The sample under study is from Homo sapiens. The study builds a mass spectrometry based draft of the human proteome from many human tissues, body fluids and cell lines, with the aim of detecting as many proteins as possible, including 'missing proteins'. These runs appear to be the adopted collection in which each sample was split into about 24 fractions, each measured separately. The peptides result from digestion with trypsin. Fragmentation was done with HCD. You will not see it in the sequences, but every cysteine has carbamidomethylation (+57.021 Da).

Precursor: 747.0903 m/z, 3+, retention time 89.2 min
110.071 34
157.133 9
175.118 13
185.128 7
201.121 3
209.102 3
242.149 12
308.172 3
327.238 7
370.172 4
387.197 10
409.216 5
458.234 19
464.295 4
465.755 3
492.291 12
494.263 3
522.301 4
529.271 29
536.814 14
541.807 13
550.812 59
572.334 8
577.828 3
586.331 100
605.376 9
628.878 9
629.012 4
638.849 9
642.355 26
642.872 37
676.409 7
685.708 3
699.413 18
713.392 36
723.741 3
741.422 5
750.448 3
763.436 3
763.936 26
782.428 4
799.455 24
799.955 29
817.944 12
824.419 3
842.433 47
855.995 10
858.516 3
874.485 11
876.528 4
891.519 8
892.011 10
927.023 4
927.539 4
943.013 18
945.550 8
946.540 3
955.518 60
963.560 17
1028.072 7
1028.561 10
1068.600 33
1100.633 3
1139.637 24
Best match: ALGLHLASLSHAILEALAAPDR (prob. 0.99)
Modifications: none
Matched intensity: 89%
Bonds covered: 19 of 21
Protein: F-box/LRR-repeat protein 8 (FBXL8, Q96CD0)
Protein's organism: Homo sapiens
Fragment matches:
110.071  imm H
157.133  a2
175.118  y1
185.128  b2
201.121  int. SL
209.102  int. HA
242.149  b3
308.172  int. GLH
370.172  y3-NH3
387.197  y3
409.216  int. HLAS
458.234  y4
464.295  a5
492.291  b5
529.271  y5
541.807  b11-H2O++
550.812  b11++
586.331  b12++
605.376  b6
638.849  y12++
642.355  y6
642.872  b13++
676.409  b7
699.413  b14++
713.392  y7
763.436  b8
763.936  b15++
782.428  y15++
799.455  b16++
799.955  b16++ iso1
817.944  y16++
824.419  y8-H2O
842.433  y8
855.995  b17++
858.516  b9-H2O
874.485  y17++
876.528  b9
891.519  b18++
943.013  y18++
945.550  b10-H2O
955.518  y9
963.560  b10
1028.072  y20++
1068.600  y10
1139.637  y11